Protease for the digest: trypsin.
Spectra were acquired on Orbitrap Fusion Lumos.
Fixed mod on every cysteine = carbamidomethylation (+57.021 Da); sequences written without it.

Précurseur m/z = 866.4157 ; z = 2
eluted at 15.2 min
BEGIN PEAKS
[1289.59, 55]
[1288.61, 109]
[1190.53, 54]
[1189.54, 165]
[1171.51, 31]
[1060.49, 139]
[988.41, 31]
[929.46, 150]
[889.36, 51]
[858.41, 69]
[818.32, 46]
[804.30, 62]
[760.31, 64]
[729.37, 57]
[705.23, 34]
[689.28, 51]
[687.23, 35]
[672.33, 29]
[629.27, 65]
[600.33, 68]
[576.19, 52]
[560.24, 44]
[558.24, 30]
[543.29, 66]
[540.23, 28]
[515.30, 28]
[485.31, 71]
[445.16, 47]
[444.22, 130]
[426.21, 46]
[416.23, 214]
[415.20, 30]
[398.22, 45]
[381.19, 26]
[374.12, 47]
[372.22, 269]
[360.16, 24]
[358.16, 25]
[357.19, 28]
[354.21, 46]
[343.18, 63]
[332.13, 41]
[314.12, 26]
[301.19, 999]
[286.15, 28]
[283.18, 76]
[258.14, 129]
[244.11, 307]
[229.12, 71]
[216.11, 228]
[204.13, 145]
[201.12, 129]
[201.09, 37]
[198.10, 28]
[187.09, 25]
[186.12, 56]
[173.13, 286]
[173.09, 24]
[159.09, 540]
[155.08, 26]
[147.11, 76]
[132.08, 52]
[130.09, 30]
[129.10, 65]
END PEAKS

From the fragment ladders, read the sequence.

The precursor ion at m/z 866.4157 carries charge 2+, so its neutral mass is 1730.817 Da.

Starting from water plus a proton (19.018), the y series reads from the C-terminus:
y1 147.11: +128.09 = K
y2 204.13: +57.02 = G
y3 301.19: +97.06 = P
y4 372.22: +71.03 = A
y5 485.31: +113.09 = L/I
y6 600.33: +115.02 = D
y7 729.37: +129.04 = E
y8 858.41: +129.04 = E
y9 929.46: +71.05 = A
y10 1060.49: +131.03 = M
y11 1189.54: +129.05 = E
y12 1288.61: +99.07 = V
Delta (MH+ - last y): 443.21 = a stretch that the mass alone does not identify

b ions: N-terminus first, starting mass one proton (1.007):
b2 201.12: +200.11 = a gap that may be L/I + S, or T + V (this step gives no order)
b3 258.14: +57.02 = G
b4 444.22: +186.08 = W
b5 543.29: +99.07 = V
b6 672.33: +129.04 = E

These singly charged ions give only part of the sequence: [gap 200.11]GWVEMAEEDLAPGK. Mass does not tell L from I, so L stands for either.

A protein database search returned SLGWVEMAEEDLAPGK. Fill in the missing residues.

- SL: calculated 200.116, observed 200.11
Whole peptide: calculated 1730.819 Da, measured 1730.817.

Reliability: 99%
Assigned peaks: 129.10 = y1-H2O | 130.09 = y1-NH3 | 147.11 = y1 | 155.08 = internal PG | 159.09 = Imm-W | 173.09 = internal AE-CO | 173.13 = a2 | 186.12 = y2-H2O | 201.09 = internal AE | 201.12 = b2 | 204.13 = y2 | 216.11 = internal GW-CO | 229.12 = internal VE | 244.11 = internal GW | 258.14 = b3 | 283.18 = y3-H2O | 286.15 = internal WV | 301.19 = y3 | 314.12 = internal EMA-H2O | 332.13 = internal EMA | 343.18 = internal GWV | 354.21 = y4-H2O | 357.19 = internal LGW | 358.16 = internal EDL | 360.16 = internal VEM | 372.22 = y4 | 374.12 = internal EED | 415.20 = internal WVE | 416.23 = a4 | 426.21 = b4-H2O | 444.22 = b4 | 445.16 = internal AEED | 485.31 = y5 | 515.30 = a5 | 543.29 = b5 | 600.33 = y6 | 672.33 = b6 | 729.37 = y7 | 858.41 = y8 | 929.46 = y9 | 1060.49 = y10 | 1171.51 = y11-H2O | 1189.54 = y11 | 1288.61 = y12